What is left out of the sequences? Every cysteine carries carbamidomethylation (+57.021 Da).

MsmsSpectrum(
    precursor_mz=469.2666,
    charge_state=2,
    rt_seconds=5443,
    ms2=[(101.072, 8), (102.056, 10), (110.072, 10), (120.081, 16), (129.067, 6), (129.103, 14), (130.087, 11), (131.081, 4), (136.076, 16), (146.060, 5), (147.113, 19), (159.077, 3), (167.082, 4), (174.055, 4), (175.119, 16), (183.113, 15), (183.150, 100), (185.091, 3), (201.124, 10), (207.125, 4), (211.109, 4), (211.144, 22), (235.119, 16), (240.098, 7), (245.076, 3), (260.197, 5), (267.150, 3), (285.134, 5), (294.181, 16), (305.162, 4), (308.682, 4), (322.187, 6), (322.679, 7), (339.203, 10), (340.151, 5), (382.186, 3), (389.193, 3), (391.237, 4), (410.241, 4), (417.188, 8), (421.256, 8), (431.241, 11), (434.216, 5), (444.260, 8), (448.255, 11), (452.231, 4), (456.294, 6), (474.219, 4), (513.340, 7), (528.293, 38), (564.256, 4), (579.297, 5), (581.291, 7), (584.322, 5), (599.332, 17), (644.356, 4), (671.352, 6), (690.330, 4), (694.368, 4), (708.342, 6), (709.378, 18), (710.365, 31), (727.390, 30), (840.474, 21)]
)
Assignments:
101.072 imm(Q)
110.072 imm(H)
120.081 imm(F)
129.103 y1-H2O
130.087 y1-NH3
147.113 y1
183.150 a2
207.125 internal-PH-CO
211.144 b2
235.119 internal-PH
285.134 internal-HF
294.181 y2
322.679 b6++
339.203 b3
382.186 internal-PHF
410.241 b4
431.241 y3
434.216 internal-QAPH
528.293 y4
599.332 y5
644.356 b6
710.365 y6-NH3
727.390 y6
840.474 y7
Peptide: PIQAPHFK
ID confidence: 99%
Close rivals: none found
Modified residues: none
Monoisotopic mass: 936.5181 Da
Explained intensity: 62%
Cleavages seen: 7 of 7
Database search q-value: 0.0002
From protein: Titin (TTN, Q8WZ42)

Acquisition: The sample originates from Homo sapiens. The sample: run type: pooled QC; method: Q Exactive HF-X, label-free data-dependent acquisition, unfractionated. Proteins were proteolysed with trypsin. Acquired with HCD fragmentation.